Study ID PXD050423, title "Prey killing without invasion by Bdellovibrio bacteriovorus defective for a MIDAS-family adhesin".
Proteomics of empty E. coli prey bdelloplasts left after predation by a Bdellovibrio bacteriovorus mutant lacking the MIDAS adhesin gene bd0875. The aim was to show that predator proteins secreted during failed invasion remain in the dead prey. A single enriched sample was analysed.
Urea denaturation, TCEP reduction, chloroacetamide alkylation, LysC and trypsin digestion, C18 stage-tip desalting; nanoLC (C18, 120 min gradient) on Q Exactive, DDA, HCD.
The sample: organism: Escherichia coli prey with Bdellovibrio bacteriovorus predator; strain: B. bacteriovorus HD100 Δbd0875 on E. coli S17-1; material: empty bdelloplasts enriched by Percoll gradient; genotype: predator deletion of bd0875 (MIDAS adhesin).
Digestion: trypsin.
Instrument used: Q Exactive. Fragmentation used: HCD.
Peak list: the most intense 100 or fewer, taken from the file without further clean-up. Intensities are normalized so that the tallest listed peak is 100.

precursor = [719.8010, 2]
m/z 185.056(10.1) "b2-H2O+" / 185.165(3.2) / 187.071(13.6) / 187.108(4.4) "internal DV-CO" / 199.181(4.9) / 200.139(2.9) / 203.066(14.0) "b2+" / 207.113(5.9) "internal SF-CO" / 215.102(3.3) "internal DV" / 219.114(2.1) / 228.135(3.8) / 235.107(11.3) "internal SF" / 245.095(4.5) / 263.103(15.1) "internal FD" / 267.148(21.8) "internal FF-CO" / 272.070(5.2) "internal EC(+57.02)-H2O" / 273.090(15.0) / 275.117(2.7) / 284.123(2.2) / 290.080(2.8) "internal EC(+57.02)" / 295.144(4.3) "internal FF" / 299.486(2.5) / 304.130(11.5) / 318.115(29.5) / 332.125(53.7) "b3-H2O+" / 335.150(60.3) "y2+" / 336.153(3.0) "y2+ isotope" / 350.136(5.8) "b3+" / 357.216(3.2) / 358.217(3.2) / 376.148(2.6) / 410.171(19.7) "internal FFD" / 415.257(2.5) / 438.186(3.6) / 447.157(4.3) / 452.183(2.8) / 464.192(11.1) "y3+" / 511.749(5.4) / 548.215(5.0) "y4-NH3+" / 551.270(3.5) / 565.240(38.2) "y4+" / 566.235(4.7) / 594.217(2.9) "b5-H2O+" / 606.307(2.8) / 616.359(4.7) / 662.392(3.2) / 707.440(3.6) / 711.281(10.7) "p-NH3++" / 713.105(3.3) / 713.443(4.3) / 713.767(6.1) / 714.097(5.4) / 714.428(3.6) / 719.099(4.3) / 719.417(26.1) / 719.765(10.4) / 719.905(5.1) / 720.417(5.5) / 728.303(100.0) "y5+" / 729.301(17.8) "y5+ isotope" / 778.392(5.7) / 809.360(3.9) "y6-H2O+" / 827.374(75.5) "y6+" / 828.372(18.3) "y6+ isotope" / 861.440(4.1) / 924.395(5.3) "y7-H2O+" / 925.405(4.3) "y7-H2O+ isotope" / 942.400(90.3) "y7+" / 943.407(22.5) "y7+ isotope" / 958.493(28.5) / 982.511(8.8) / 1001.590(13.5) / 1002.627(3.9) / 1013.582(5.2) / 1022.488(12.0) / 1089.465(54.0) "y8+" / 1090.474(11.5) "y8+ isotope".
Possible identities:
#1 DSFFDVYTEC(+57.02)R, probability 99%
Matched intensity: 70%
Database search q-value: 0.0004
Precursor neutral mass: 1437.587 Da
Order not fixed by the main ion series: D1-S2, C10-R11